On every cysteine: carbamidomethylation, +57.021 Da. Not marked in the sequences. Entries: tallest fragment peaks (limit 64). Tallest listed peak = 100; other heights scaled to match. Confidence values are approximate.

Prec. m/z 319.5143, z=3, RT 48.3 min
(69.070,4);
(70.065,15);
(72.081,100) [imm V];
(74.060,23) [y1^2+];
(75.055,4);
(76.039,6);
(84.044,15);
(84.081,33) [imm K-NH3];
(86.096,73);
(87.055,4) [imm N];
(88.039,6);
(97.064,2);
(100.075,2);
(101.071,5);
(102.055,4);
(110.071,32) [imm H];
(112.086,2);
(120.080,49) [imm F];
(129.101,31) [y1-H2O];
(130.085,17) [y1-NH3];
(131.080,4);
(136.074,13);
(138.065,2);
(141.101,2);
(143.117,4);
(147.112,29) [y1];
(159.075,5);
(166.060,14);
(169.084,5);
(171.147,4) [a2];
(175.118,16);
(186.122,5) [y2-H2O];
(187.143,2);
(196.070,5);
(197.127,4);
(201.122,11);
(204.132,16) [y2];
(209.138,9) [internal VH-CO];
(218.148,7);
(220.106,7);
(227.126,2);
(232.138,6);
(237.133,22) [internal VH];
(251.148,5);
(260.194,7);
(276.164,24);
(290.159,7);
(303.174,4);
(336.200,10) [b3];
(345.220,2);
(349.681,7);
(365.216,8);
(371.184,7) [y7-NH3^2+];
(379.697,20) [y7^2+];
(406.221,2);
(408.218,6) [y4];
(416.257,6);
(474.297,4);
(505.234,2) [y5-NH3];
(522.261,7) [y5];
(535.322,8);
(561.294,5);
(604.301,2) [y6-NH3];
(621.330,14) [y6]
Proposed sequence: VVHVNGFGK
How sure: very high, 99%
Calculated mass: 955.5240 Da
Mass error: -3.0 ppm
Share of listed intensity explained: 57%
Taxon: Mus musculus
Measured neutral mass: 955.521 Da
Stretches of unproven order: G6-F7

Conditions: The sample was sourced from Mus musculus. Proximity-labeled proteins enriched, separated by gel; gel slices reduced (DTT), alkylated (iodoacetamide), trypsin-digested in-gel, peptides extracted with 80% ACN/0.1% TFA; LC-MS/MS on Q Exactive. Experimental condition: treatment: proximity labeling with Lamp1 bait. The proteins had been digested by trypsin. Instrument used: Q Exactive. Fragmentation used: HCD.